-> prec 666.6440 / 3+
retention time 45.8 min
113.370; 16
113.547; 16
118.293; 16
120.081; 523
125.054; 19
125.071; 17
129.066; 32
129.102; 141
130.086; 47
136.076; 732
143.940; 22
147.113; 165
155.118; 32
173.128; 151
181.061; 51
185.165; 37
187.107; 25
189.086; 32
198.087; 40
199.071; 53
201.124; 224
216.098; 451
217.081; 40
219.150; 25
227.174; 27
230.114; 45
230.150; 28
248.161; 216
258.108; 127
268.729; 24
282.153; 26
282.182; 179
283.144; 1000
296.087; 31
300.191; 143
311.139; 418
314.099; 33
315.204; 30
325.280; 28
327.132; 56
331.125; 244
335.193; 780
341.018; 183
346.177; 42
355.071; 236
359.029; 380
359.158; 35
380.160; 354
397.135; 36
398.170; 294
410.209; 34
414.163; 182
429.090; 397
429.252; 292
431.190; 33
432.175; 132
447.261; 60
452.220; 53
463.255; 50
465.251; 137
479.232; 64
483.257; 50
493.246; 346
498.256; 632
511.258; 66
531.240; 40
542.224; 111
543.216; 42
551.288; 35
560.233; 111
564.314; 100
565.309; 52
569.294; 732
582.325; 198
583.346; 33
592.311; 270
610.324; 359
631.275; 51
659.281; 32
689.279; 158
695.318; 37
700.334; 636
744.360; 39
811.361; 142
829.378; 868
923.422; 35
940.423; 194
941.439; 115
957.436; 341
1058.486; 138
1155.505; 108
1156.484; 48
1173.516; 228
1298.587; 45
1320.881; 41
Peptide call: FYSLVSQDTQEMAYSTK - confident, 99%
Modifications: none
Precursor mass error: +0.7 ppm
Share of listed intensity explained: 74%
Backbone bonds with an ion: 14 of 16
Organism: Homo sapiens
Order not shown by the fragments: F1-Y2, S6-Q7
Ion assignments:
120.08  imm. F
129.10  y(1)-H2O
130.09  y(1)-NH3
136.08  imm. Y
147.11  y(1)
173.13  SL-CO internal
187.11  VS internal
189.09  ST internal
198.09  SQ-H2O internal
199.07  DT-H2O internal
201.12  SL internal
216.10  SQ internal
217.08  DT internal
230.11  TQ internal
230.15  y(2)-H2O
248.16  y(2)
258.11  QE internal
282.18  SLV-H2O internal
283.14  a(2)
300.19  SLV internal
311.14  b(2)
331.13  SQD internal
335.19  y(3)
359.16  TQE internal
380.16  b(3)-H2O
398.17  b(3)
432.18  SQDT internal
463.26  YSLV internal
483.26  a(4)
493.25  b(4)-H2O
498.26  y(4)
511.26  b(4)
551.29  y(5)-H2O
569.29  y(5)
592.31  b(5)-H2O
610.32  b(5)
700.33  y(6)
811.36  y(7)-H2O
829.38  y(7)
923.42  b(8)-NH3
957.44  y(8)
1058.49  y(9)
1155.51  y(10)-H2O
1156.48  y(10)-NH3
1173.52  y(10)
1298.59  b(11)

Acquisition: The sample derives from Homo sapiens. The peptide ions were fragmented by HCD.